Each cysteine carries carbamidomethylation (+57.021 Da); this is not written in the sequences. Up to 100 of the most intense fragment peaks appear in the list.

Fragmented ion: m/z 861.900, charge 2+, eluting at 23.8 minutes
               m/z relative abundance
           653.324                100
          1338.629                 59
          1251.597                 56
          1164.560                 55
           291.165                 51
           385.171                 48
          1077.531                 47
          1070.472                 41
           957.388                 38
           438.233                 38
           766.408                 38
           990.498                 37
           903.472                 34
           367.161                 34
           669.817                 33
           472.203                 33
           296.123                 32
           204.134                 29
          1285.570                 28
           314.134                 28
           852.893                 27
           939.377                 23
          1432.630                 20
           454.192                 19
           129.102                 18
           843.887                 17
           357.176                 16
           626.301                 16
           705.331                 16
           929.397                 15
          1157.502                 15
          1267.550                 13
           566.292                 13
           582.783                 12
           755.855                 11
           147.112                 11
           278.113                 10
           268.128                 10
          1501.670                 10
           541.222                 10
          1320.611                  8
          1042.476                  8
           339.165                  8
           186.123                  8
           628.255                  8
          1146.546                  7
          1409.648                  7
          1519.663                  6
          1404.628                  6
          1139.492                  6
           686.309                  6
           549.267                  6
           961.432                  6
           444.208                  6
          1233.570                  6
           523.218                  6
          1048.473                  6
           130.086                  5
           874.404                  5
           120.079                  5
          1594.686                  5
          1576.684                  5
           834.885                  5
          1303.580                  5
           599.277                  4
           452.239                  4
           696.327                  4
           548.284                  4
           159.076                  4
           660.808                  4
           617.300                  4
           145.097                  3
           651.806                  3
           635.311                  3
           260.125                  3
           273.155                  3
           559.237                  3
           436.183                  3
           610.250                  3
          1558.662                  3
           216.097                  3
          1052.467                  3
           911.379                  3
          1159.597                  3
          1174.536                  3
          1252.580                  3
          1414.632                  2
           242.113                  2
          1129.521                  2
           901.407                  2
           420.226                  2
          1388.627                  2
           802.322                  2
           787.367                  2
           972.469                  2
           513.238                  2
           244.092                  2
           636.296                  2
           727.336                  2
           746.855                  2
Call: [-17.0265]-QTTASSSSSHISQFSGK
Certainty: 0.99
Modifications: cyclisation to pyroglutamate on the N-terminus
Matched intensity: 89%
Bond coverage: 15 of 16
What each peak is:
F immonium 120.079
y1-H2O 129.102
y1-NH3 130.086
y1 147.112
internal-AS 159.076
y2-H2O 186.123
y2 204.134
internal-SQ 216.097
internal-TAS-H2O 242.113
internal-TAS 260.125
y3-H2O 273.155
y3 291.165
b3-H2O 296.123
b3 314.134
a4 357.176
b4-H2O 367.161
b4 385.171
y4-H2O 420.226
y4 438.233
a5 444.208
y8++ 452.239
b5-H2O 454.192
b5 472.203
b6-H2O 541.222
y5-H2O 548.284
y5-NH3 549.267
b6 559.237
y5 566.292
y11++ 582.783
y12-H2O++ 617.300
y12++ 626.301
b7-H2O 628.255
y6-H2O 635.311
y6-NH3 636.296
y6 653.324
y13-H2O++ 660.808
y13++ 669.817
y14-H2O++ 696.327
y14++ 705.331
y15-H2O++ 746.855
y15++ 755.855
y7 766.408
b9-H2O 802.322
p-H2O++ 852.893
y8 903.472
a10 929.397
b10-H2O 939.377
b10 957.388
y9 990.498
a11 1042.476
b11-H2O 1052.467
b11 1070.472
y10 1077.531
b12-H2O 1139.492
y11-H2O 1146.546
b12 1157.502
y11 1164.560
y12 1251.597
b13-H2O 1267.550
b13 1285.570
y13-H2O 1320.611
y13 1338.629
a14 1404.628
b14-H2O 1414.632
b14 1432.630
b15 1519.663
b16-H2O 1558.662
b16 1576.684

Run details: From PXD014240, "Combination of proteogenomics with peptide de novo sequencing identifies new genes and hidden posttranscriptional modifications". Biological source: Sordaria macrospora. Sample details: strain: R19027 (wild type); genotype: wild type; genome: PRJNA391581; material: mycelium; time: 7 days; medium: BMM liquid medium; method: trypsin digestion, pH 8. Proteins were digested with trypsin.